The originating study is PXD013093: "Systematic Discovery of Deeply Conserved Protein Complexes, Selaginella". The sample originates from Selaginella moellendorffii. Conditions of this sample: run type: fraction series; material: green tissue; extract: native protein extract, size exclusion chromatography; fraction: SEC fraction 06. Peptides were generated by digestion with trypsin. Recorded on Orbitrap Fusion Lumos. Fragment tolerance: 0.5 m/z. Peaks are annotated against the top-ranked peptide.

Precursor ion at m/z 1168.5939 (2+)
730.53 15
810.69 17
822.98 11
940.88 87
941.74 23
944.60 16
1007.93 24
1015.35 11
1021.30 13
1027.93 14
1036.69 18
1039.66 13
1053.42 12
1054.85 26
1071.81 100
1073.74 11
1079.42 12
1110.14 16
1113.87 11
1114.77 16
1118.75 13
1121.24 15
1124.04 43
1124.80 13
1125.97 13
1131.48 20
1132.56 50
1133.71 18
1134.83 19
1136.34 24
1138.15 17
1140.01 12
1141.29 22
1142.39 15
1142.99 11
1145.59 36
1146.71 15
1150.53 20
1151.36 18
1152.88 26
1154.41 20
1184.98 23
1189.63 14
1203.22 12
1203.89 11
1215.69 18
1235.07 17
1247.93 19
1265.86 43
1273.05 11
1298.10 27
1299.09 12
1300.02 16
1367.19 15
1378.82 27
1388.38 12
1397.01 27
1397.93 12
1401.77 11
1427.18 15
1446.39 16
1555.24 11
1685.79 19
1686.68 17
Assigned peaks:
- 730.53: y6
- 940.88: y8 +PI
- 1071.81: y9 +M
- 1184.98: y10 +I
- 1298.10: y11 +L
- 1427.18: y12 +E
- 1555.24: y14 +GA
- 1039.66: b11
- 1152.88: b12 +L
- 1265.86: b13 +I
- 1397.01: b14 +M
- 1054.85: y9-NH3
- 1134.83: b12-H2O
- 1247.93: b13-H2O
- 941.74: y8 isotope
- 1299.09: y11 isotope
- 1397.93: b14 isotope
Proposed peptide: TGYSTQGSGAELIMPILDNQLK, 90%
Error: +0.1 ppm | Bond coverage: 7 of 21 | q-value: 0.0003 | Residues the ladder does not order: T1-S8, G9-A10, P15-I16, L17-K22